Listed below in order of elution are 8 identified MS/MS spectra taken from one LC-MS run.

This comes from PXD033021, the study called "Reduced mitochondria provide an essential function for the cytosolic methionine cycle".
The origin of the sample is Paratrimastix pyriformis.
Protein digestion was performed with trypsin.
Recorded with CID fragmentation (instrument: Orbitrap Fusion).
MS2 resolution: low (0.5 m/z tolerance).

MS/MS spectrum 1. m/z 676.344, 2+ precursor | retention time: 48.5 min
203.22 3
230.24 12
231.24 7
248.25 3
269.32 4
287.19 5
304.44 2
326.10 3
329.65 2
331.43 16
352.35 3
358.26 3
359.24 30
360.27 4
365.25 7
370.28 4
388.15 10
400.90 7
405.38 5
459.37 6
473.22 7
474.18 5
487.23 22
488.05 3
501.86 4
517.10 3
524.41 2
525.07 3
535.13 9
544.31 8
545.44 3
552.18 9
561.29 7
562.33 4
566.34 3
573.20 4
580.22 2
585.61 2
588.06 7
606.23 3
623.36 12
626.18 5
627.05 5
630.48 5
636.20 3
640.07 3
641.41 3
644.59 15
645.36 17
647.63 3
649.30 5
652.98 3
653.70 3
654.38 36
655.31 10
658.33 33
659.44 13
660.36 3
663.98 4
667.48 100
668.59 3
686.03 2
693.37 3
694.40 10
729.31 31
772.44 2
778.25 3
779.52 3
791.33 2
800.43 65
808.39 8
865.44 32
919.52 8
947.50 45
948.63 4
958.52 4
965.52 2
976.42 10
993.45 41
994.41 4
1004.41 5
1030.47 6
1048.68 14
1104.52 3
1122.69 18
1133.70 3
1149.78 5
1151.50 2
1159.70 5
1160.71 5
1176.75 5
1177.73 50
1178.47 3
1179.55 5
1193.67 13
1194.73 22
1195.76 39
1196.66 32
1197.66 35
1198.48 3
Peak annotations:
y2-17 287.19
b1 359.24
b1 iso1 360.27
y3-17 388.15
y3 405.38
a2 459.37
b2 487.23
b2 iso1 488.05
b3 544.31
b3 iso1 545.44
y4 552.18
y5 623.36
b4-17 641.41
b4 658.33
b4 iso1 659.44
p-18^2+ 667.48
y6 694.40
b5 729.31
a6 772.44
b6 800.43
y7 808.39
y8 865.44
a7 919.52
b7 947.50
b7 iso1 948.63
y9-17 976.42
y9 993.45
y9 iso1 994.41
b8-18 1030.47
b8 1048.68
b9 1177.73
Sequence: [+229.1629]-EQGNAAFTQ[+0.9840]R
Conf.: almost certain

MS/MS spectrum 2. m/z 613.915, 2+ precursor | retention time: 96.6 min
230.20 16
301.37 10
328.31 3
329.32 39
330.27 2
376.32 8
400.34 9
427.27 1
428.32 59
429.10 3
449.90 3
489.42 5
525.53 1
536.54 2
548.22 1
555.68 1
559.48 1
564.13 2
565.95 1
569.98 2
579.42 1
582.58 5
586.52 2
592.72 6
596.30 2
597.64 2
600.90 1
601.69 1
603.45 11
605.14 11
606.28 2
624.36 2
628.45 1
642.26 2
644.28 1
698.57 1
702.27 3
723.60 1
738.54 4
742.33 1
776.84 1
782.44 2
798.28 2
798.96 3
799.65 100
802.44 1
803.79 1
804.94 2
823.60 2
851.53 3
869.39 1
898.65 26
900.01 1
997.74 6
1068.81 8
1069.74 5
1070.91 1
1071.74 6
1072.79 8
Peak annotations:
a1 301.37
b1 329.32
y1 376.32
a2 400.34
b2 428.32
y6^2+ 449.90
y2 489.42
y3 603.45
p-18^2+ 605.14
b5 738.54
y5 799.65
b6 851.53
y6 898.65
Sequence: [+229.1629]-VVPVNLK[+229.1629]
Conf.: almost certain
Cleavage: one end was not made by the enzyme

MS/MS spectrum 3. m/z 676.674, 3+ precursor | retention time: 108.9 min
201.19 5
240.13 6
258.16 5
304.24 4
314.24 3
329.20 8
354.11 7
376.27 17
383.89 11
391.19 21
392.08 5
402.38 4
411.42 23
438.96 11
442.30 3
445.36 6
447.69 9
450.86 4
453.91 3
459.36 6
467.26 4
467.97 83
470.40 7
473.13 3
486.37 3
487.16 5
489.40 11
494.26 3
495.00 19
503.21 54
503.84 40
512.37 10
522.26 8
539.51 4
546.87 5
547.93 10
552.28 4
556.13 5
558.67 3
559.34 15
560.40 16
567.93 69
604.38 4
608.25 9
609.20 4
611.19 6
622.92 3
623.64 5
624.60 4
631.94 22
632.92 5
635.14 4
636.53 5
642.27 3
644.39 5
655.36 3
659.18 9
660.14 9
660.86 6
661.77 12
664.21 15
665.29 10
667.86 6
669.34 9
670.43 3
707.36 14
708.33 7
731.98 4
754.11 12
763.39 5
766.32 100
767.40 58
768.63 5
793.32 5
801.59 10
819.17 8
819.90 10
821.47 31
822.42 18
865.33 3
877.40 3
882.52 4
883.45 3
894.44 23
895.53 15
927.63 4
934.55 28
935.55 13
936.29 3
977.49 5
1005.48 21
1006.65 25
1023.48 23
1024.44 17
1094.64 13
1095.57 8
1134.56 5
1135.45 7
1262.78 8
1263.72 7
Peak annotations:
y2 304.24
y6^2+ 383.89
y3 391.19
y3 iso1 392.08
b5^2+ 411.42
y7-18^2+ 438.96
y7^2+ 447.69
b6^2+ 467.97
b2 494.26
b7^2+ 503.21
y8^2+ 512.37
y4 522.26
y9^2+ 547.93
b8^2+ 567.93
y10^2+ 604.38
b3 608.25
b3 iso1 609.20
b9^2+ 631.94
y11^2+ 661.77
y5 669.34
y5 iso1 670.43
b4 707.36
b4 iso1 708.33
b11^2+ 754.11
y6 766.32
y6 iso1 767.40
b12^2+ 819.90
b5 821.47
b5 iso1 822.42
y7-17 877.40
y7 894.44
y7 iso1 895.53
b6 934.55
b6 iso1 935.55
b7 or y8-18 1005.48
y8 1023.48
y8 iso1 1024.44
y9 1094.64
y9 iso1 1095.57
b8 1134.56
b9 1262.78
b9 iso1 1263.72
Sequence: [+229.1629]-YTNVNLAEQPFMSQ[+0.9840]R
Conf.: almost certain

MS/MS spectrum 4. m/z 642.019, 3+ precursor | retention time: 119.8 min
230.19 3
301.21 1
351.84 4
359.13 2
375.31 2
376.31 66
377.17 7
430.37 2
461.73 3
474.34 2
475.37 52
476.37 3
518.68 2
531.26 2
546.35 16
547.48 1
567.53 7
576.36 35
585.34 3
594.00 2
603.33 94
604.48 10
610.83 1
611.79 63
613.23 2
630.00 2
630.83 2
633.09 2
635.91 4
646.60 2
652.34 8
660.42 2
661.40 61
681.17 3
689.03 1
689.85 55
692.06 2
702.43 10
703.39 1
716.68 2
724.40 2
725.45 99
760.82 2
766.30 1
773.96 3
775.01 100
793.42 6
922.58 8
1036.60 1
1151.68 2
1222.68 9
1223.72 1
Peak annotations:
y5^2+ 351.84
y1 376.31
y1 iso1 377.17
b2 430.37
y2 475.37
y2 iso1 476.37
b7^2+ 518.68
b3 531.26
y3 546.35
y3 iso1 547.48
b8-18^2+ 567.53
b8^2+ 576.36
y4-18 585.34
y4 603.33
y4 iso1 604.48
b9^2+ 611.79
b10-18^2+ 652.34
b10^2+ 661.40
b11^2+ 689.85
y5 702.43
y5 iso1 703.39
b12^2+ 725.45
b13^2+ 775.01
b5 793.42
b6 922.58
b7 1036.60
b8 1151.68
b9 1222.68
b9 iso1 1223.72
Sequence: [+229.1629]-SLTDFENDAVGAVK[+229.1629]
Conf.: almost certain
Cleavage: one end was not made by the enzyme

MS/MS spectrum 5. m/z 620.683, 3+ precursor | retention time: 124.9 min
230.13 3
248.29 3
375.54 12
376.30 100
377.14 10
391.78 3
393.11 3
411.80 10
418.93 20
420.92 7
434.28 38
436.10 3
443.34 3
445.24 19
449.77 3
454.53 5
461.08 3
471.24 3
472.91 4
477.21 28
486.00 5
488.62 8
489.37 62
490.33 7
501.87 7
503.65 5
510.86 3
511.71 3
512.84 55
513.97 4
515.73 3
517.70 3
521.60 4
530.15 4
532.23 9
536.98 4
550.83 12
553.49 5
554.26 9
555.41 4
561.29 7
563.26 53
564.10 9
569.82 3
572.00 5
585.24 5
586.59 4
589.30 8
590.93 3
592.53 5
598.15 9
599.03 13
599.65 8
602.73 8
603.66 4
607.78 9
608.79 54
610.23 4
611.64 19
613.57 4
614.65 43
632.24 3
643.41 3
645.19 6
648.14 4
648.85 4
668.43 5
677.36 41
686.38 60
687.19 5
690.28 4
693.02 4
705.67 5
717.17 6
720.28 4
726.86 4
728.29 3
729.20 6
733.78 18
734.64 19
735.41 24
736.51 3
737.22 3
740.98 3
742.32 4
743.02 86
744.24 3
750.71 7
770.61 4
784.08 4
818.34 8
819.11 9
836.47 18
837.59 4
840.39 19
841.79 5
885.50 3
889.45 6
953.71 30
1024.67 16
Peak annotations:
y1 376.30
y1 iso1 377.14
y5^2+ 418.93
y6-18^2+ 445.24
b6^2+ 477.21
y2 489.37
y2 iso1 490.33
y7^2+ 510.86
b7^2+ 512.84
b8-18^2+ 554.26
b8^2+ 563.26
p-18^3+ 614.65
b3 668.43
b10-18^2+ 677.36
b10^2+ 686.38
y11^2+ 734.64
y4 735.41
y4 iso1 736.51
b11^2+ 743.02
y5 836.47
y5 iso1 837.59
b5 840.39
b7 1024.67
Sequence: [+229.1629]-YFQTALATN[+0.9840]MIK[+229.1629]
Conf.: almost certain

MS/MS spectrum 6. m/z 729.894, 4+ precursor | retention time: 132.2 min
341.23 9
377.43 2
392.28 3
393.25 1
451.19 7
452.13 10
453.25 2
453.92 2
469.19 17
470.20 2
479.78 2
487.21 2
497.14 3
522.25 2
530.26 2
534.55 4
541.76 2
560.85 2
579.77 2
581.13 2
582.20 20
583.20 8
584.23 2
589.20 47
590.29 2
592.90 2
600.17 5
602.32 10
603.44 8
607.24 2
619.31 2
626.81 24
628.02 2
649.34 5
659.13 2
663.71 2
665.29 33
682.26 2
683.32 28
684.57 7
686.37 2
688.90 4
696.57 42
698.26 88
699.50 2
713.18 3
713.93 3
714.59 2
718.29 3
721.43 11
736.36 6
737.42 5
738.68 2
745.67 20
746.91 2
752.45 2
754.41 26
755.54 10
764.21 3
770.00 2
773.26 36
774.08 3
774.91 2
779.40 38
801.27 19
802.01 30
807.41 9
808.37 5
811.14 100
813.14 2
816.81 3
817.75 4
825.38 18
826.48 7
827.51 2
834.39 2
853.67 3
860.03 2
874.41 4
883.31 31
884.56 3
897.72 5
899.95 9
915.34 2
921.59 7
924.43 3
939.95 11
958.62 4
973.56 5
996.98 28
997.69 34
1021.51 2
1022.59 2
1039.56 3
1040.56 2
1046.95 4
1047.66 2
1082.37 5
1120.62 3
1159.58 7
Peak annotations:
y3 341.23
y4-18 451.19
y4-17 452.13
y4-17 iso1 453.25
y4 469.19
y4 iso1 470.20
y5 582.20
y5 iso1 583.20
y6 683.32
b9^2+ 696.57
y7-18 736.36
y7 754.41
y7 iso1 755.54
b11^2+ 801.27
y8-18 807.41
y8 825.38
y8 iso1 826.48
b12^2+ 883.31
y9 924.43
b13^2+ 939.95
y18^2+ 973.56
b14^2+ 996.98
y10-18 1021.51
y10-18 iso1 1022.59
y10 1039.56
Sequence: [+229.1629]-TK[+229.1629]EPGSFGEPLYLDVAATIQNAH
Conf.: almost certain
Cleavage: one end was not made by the enzyme

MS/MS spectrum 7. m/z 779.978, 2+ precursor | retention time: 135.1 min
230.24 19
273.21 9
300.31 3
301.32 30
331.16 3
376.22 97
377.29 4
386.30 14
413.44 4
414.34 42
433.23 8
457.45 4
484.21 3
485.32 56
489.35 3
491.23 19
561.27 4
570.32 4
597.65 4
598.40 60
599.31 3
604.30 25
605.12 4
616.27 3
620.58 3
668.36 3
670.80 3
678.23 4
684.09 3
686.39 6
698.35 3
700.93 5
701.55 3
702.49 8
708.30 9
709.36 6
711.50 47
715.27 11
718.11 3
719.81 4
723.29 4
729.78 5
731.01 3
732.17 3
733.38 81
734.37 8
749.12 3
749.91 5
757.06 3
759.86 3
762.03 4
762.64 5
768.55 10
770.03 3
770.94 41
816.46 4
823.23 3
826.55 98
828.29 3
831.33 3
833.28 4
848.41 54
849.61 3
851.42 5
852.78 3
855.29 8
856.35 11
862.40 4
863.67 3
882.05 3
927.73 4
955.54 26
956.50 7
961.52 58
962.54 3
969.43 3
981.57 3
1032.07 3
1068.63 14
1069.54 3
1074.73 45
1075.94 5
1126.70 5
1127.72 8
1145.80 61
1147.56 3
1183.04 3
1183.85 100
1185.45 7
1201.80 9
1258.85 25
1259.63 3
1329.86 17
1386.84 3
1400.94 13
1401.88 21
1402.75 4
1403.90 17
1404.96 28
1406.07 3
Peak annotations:
a1 273.21
b1 301.32
y1 376.22
y1 iso1 377.29
a2 386.30
b2 414.34
b3 485.32
y2 491.23
a4 570.32
b4 598.40
b4 iso1 599.31
y3 604.30
y3 iso1 605.12
b5 711.50
y4 733.38
y4 iso1 734.37
p-18^2+ 770.94
b6 826.55
y5 848.41
b7 955.54
b7 iso1 956.50
y6 961.52
y6 iso1 962.54
b8 1068.63
b8 iso1 1069.54
y7 1074.73
y8-18 1127.72
y8 1145.80
b9 1183.85
y9 1258.85
Sequence: [+229.1629]-AIALLDELDK[+229.1629]
Conf.: almost certain
Cleavage: one end was not made by the enzyme

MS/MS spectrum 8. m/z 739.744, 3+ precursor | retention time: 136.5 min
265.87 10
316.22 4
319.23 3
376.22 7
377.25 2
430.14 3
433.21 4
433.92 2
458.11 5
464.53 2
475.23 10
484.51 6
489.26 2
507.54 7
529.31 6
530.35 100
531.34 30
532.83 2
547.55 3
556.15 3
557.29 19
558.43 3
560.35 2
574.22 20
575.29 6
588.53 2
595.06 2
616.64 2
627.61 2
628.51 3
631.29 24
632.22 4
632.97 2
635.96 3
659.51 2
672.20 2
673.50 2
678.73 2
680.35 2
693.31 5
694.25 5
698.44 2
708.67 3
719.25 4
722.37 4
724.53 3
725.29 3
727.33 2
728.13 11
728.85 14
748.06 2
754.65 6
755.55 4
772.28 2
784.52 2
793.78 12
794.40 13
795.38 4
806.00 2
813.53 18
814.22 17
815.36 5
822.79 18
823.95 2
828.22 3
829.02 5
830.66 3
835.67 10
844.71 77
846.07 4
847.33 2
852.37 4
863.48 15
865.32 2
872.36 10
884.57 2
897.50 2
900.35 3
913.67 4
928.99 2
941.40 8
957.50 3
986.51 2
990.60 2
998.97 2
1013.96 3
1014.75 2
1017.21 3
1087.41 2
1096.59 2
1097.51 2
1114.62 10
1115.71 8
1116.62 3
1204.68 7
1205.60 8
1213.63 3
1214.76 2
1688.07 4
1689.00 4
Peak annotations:
y3^2+ 265.87
y4^2+ 316.22
b3 319.23
y2 433.21
b5 475.23
y3 530.35
y3 iso1 531.34
b6-17 557.29
b6-17 iso1 558.43
b6 574.22
b6 iso1 575.29
y4 631.29
y4 iso1 632.22
b15-18^2+ or b15-17^2+ 728.85
b16^2+ 794.40
y14-18^2+ 813.53
y14^2+ 822.79
b17-18^2+ 835.67
b17^2+ 844.71
y15-17^2+ or y15-18^2+ 863.48
y15^2+ 872.36
y17-18^2+ or y17-17^2+ 941.40
b12 1204.68
Sequence: NGFGVVPSTMTLPTALTPGK[+229.1629]
Conf.: almost certain